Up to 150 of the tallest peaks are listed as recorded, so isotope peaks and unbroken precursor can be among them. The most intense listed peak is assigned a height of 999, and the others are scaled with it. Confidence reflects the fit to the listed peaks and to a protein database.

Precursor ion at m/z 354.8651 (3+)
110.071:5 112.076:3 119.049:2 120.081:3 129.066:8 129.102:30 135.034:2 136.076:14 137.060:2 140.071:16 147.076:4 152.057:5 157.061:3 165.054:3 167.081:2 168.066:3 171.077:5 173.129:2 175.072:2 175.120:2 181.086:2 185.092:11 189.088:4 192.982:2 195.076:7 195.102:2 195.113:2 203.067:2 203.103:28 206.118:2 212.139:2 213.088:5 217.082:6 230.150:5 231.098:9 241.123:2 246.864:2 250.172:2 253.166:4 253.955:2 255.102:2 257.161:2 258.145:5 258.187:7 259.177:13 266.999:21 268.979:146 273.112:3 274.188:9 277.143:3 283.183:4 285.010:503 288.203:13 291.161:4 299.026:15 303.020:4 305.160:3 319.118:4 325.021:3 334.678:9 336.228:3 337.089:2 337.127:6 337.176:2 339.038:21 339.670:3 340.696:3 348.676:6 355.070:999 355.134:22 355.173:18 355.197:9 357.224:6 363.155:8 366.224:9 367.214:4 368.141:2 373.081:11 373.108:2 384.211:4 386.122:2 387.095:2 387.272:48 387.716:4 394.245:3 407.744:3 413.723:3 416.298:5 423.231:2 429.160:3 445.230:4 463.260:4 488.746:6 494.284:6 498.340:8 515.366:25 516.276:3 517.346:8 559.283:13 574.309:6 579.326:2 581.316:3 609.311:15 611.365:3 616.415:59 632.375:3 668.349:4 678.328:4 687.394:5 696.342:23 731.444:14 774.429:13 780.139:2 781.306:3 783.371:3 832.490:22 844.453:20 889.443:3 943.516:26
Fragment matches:
616.415 y5
387.272 y3
203.103 a2
943.516 y8-H2O
515.366 y4
832.490 y7
731.444 y6
274.188 y2
231.098 b2
366.224 y6++
498.340 y4-NH3
258.187 y4++
213.088 b2-H2O
407.744 y7-H2O++
429.160 b4-H2O
257.161 y2-NH3
Likeliest peptide: TETDTKIRV 0.99
PTMs: none; Chemical formula: C44H79N13O17; Theoretical neutral mass: 1061.5717 Da; Error: +1.7 ppm; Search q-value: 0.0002; Stretches of unproven order: T1-E2, R8-V9

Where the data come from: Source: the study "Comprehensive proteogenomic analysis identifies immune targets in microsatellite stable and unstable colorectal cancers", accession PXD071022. The sample was obtained from Homo sapiens. Recorded for this sample: material: primary tumor tissue (large intestine); clinical group: mucinous adenocarcinoma; extract: HLA class I peptides (W6/32 immunoprecipitation). There was no protease digestion in this experiment. Acquisition was done on Orbitrap Ascend.